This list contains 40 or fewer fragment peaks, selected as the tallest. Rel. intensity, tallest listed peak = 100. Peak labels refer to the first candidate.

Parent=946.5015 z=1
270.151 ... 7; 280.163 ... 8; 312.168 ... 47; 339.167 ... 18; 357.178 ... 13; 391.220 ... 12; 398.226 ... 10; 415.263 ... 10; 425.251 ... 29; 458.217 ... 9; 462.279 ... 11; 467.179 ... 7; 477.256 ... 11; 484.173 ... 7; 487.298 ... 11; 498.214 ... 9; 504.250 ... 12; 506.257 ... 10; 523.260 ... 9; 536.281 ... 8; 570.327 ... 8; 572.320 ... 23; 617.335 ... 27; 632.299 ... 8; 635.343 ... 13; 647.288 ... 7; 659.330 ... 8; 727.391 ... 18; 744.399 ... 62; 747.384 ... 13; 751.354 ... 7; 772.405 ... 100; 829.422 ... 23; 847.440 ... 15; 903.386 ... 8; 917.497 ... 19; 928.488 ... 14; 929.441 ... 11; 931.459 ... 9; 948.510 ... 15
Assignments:
312.17 y_3
357.18 b_4-H2O
398.23 int(FLH)
425.25 y_4
504.25 b_5-H2O
572.32 y_5
617.34 b_6-H2O
635.34 b_6
744.40 a_7
772.41 b_7
829.42 b_8
928.49 p-H2O
Likeliest peptide: SLSSFLHGV
Chance of being right: 99%
Modified residues: none
Formula: C43H67N11O13
Theoretical neutral mass: 945.4920 Da
Explained intensity: 56%
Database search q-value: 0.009
Species: Homo sapiens
Neutral mass: 945.494 Da
Residues the ladder does not order: S1-S4

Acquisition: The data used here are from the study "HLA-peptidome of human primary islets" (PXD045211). Source species: Homo sapiens. Sample conditions: material: pancreatic islets; clinical group: non-diabetic donor; treatment: none (untreated); extract: HLA class I-bound peptides (W6/32 immunoprecipitation). Note that the peptides were measured with no protease digestion. The experiment used timsTOF SCP as its mass spectrometer.